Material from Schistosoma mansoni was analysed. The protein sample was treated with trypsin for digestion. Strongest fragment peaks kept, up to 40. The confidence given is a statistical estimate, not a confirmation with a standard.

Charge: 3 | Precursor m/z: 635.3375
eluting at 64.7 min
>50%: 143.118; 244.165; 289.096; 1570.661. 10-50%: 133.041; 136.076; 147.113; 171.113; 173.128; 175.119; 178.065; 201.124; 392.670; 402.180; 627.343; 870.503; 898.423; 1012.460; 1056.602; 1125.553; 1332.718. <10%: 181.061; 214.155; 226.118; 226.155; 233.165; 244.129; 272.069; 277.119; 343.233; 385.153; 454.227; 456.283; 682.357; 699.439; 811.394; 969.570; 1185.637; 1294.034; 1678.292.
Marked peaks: 147.113 -> y1 +K; 244.165 -> y2 +P; 343.233 -> y3 +V; 699.439 -> y6 +LDK; 870.503 -> y8 +GN; 969.570 -> y9 +V; 1056.602 -> y10 +S; 1185.637 -> y11 +E; 1332.718 -> y12 +F; 171.113 -> b2 +GI; 226.155 -> y2-H2O; 143.118 -> a2; 226.118 -> internal-SVG-H2O; 244.129 -> internal-SVG; 402.180 -> internal-IC(+57.02)Q; 456.283 -> internal-LDKV; 133.041 -> imm. C(cam)
Leading candidate: GIC(+57.02)QLFESVGNLDKVPK
Match confidence: confident, 99%
Calculated monoisotopic mass: 1902.9873 Da | Bond coverage: 10 of 16 | Stretches of unproven order: G1-I2, C3-L5, G10-N11, L12-K14